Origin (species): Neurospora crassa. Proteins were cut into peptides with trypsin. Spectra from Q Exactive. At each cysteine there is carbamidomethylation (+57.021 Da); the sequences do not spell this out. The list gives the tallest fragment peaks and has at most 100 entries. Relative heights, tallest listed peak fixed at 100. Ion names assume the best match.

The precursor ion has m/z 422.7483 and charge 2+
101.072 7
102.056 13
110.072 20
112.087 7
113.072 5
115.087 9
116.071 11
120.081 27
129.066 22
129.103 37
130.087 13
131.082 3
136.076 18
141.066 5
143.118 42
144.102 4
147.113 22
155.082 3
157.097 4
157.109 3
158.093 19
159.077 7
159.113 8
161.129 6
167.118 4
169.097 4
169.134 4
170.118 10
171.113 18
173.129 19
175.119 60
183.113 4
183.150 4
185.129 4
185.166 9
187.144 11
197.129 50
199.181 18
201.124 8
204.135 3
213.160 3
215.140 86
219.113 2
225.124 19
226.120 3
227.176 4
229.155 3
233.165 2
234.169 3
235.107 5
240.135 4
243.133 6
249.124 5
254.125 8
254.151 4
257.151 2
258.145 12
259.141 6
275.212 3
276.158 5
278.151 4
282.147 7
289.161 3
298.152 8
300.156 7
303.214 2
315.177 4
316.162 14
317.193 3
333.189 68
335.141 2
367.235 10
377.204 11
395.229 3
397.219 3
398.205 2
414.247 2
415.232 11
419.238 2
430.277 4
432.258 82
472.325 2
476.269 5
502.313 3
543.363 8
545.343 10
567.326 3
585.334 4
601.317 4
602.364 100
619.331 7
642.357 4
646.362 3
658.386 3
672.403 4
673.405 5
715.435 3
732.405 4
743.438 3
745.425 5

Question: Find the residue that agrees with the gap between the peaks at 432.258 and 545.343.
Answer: That is a gap of 113.085, so it matches leucine or isoleucine (L/I) (residue mass 113.084).

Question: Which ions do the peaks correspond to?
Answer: a1 (102.056); R-NH3 immonium (112.087); internal VG-CO (129.103); internal GT-CO (131.082); internal GT-H2O (141.066); internal IG-CO (143.118); internal VG (157.097); y1-H2O (157.109); y1-NH3 (158.093); internal GT (159.077); internal IG (171.113); y1 (175.119); internal LV-CO (185.166); internal LV (213.160); a2 (215.140); b2-H2O (225.124); internal VGT-H2O (240.135); b2 (243.133); internal VGT (258.145); y2-NH3 (259.141); b3-H2O (282.147); b3 (300.156); y3-H2O (315.177); y3-NH3 (316.162); y3 (333.189); b4-H2O (395.229); y4-H2O (414.247); y4-NH3 (415.232); y4 (432.258); y5 (545.343); y6-NH3 (585.334); y6 (602.364)

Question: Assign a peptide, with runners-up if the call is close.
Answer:
1) EIGLVGTR (confidence 0.99)